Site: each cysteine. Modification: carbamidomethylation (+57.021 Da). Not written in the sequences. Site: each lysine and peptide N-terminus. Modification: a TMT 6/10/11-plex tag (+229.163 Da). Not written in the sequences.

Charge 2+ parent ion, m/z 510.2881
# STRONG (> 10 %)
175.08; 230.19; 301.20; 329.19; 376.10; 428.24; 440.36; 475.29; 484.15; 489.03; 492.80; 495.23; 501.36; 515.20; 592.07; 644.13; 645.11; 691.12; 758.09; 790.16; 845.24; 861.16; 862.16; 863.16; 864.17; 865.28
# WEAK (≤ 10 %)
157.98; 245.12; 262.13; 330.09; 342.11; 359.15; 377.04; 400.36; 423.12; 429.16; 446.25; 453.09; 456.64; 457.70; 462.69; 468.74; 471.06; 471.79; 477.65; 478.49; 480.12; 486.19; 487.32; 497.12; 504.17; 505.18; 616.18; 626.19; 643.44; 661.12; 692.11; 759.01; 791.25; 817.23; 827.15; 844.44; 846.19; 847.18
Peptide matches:
1. VVSENSR (prob. 0.99)
PTMs: only the fixed ones | Precursor mass error: +0.6 ppm | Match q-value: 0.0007 | Protein's organism: Mus musculus | Neutral mass: 1018.562 Da | Stretches of unproven order: none
Peaks accounted for: 501.36 [prec-H2O++] | 644.13 [b4] | 691.12 [y6] | 376.10 [y3] | 329.19 [b1] | 428.24 [b2] | 758.09 [b5] | 845.24 [b6] | 592.07 [y5] | 301.20 [a1] | 645.11 [b4 iso1] | 515.20 [b3] | 175.08 [y1] | 692.11 [y6 iso1] | 626.19 [b4-H2O] | 759.01 [b5 iso1] | 616.18 [a4] | 846.19 [b6 iso1] | 157.98 [y1-NH3] | 377.04 [y3 iso1] | 827.15 [b6-H2O] | 262.13 [y2] | 505.18 [y4] | 497.12 [b3-H2O] | 429.16 [b2 iso1]

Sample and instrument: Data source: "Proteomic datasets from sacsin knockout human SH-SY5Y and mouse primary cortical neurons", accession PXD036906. Taxonomy: Mus musculus. Enzyme used for proteolysis: trypsin. Peptide fragmentation: CID. Fragment masses are of low resolution, good to about 0.5 m/z.